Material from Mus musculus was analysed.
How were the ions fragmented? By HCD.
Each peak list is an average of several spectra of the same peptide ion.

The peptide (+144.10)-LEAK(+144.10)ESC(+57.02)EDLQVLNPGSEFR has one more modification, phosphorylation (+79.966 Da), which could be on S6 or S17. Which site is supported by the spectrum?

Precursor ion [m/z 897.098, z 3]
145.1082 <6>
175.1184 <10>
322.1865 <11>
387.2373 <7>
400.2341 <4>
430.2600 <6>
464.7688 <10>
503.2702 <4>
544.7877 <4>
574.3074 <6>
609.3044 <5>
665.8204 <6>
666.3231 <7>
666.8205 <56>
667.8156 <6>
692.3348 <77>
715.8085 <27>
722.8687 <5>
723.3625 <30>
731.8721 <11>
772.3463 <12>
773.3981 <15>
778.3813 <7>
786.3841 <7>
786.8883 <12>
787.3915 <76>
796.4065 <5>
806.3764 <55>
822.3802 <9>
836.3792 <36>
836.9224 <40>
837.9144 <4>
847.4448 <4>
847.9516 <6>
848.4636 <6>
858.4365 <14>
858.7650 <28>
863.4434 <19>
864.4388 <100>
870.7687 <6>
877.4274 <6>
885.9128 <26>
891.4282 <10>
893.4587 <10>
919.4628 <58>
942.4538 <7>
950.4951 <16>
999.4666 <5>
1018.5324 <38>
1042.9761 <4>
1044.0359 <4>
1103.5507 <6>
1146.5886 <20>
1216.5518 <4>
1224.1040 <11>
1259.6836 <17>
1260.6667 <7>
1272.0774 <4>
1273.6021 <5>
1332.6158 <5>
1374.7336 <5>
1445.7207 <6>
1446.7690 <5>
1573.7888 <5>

y6+ at 692.3348, y7+ at 806.3764 and y8+ at 919.4628 can be explained by S6 but not by S17. The site is S6: (+144.10)-LEAK(+144.10)ES(+79.97)C(+57.02)EDLQVLNPGSEFR.

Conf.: confident
Annotated peaks: y1+ 175.1184; y2+ 322.1865; y6+ 692.3348; y7+ 806.3764; y8+ 919.4628; y9+ 1018.5324; y10+ 1146.5886; y11+ 1259.6836; y19++ 1216.5518; b2+ 387.2373; b5++ 430.2600; b9++ 715.8085; b10++ 772.3463; b11++ 836.3792; b12++ 885.9128; b13++ 942.4538; b14++ 999.4666; b6-H3PO4++ 464.7688; b7-H3PO4++ 544.7877; b8-H3PO4++ 609.3044; b9-H3PO4++ 666.8205; b10-H3PO4+ 1445.7207; b10-H3PO4++ 723.3625; b11-H3PO4+ 1573.7888; b11-H3PO4++ 787.3915; b12-H3PO4++ 836.9224; b13-H3PO4++ 893.4587; b14-H3PO4++ 950.4951; parent-H3PO4+++ 864.4388; parent-NH3+++ 891.4282; tag ion 145.1082; y11+ isotope 1260.6667